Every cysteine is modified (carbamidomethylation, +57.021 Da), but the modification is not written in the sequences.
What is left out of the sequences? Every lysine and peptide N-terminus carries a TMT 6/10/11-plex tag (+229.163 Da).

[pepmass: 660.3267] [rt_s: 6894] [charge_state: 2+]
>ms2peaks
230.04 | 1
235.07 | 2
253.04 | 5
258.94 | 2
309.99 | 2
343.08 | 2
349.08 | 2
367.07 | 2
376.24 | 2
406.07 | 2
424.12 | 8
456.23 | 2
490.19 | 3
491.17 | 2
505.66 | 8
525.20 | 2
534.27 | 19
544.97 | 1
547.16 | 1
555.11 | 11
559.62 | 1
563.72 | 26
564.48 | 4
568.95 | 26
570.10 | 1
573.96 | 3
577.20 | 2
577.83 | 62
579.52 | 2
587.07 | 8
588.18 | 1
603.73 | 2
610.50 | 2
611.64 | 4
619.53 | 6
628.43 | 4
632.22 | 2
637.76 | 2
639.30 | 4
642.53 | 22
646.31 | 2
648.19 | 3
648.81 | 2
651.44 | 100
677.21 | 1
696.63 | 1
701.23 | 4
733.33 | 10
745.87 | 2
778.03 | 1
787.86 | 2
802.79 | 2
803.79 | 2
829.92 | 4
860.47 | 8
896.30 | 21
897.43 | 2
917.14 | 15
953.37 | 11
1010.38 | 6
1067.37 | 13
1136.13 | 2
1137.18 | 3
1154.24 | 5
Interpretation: LFENYGGGSF (confident, 99%)
Modifications: only the fixed ones; Backbone bonds with an ion: 8 of 9; Source protein: Aminopeptidase N (Anpep, P97449); Position in protein: 886-895; Protein's organism: Mus musculus; Termini: one end was not made by the enzyme
Annotation:
651.44 parent-H2O^2+
896.30 b5
1067.37 b8
953.37 b6
733.33 b4
424.12 y5
587.07 y6
1010.38 b7
253.04 y2
701.23 y7
490.19 b2
897.43 b5 13C
406.07 y5-H2O
343.08 b1
588.18 y6 13C

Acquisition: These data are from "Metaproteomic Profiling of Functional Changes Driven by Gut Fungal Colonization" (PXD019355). This sample is of Mus musculus origin. The sample: material: jejunal tissue. The digest was prepared with trypsin. Run on Orbitrap Fusion Lumos, fragmented with CID. Fragment m/z values are accurate only to about 0.5.